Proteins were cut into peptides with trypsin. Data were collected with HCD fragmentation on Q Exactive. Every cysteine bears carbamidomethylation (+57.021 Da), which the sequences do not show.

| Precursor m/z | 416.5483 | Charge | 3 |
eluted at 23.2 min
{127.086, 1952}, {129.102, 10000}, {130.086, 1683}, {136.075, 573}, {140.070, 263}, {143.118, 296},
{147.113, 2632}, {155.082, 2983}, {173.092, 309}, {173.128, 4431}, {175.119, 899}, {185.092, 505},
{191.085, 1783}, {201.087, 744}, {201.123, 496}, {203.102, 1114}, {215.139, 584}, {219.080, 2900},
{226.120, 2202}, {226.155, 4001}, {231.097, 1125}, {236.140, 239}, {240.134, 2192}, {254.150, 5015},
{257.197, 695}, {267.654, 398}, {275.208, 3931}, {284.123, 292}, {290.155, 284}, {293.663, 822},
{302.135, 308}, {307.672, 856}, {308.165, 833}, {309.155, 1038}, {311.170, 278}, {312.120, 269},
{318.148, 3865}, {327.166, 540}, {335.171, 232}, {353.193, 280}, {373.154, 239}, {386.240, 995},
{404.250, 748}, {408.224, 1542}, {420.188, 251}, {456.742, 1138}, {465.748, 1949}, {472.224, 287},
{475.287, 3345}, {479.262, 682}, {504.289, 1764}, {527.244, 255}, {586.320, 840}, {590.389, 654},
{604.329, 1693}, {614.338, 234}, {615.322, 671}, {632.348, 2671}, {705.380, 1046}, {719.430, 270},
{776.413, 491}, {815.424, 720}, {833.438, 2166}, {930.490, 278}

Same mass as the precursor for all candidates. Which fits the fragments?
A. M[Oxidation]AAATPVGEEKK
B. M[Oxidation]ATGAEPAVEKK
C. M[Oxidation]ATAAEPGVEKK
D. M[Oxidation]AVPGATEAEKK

D

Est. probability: 0.99
Interpreted peaks: 129.102 -> y1-H2O, 130.086 -> y1-NH3, 147.113 -> y1, 155.082 -> b2-CH4SO, 191.085 -> a2, 219.080 -> b2, 226.120 -> internal PGA, 254.150 -> b3-CH4SO, 257.197 -> y2-H2O, 275.208 -> y2, 284.123 -> internal ATE-H2O, 290.155 -> a3, 293.663 -> y5-H2O++, 302.135 -> internal ATE, 318.148 -> b3, 327.166 -> internal PGAT, 353.193 -> y6++, 386.240 -> y3-H2O, 404.250 -> y3, 408.224 -> b5-CH4SO, 456.742 -> y9-H2O++, 465.748 -> y9++, 472.224 -> b5, 475.287 -> y4, 479.262 -> b6-CH4SO, 527.244 -> internal PGATEA, 586.320 -> y5-H2O, 604.329 -> y5, 705.380 -> y6, 776.413 -> y7, 815.424 -> y8-H2O, 833.438 -> y8, 930.490 -> y9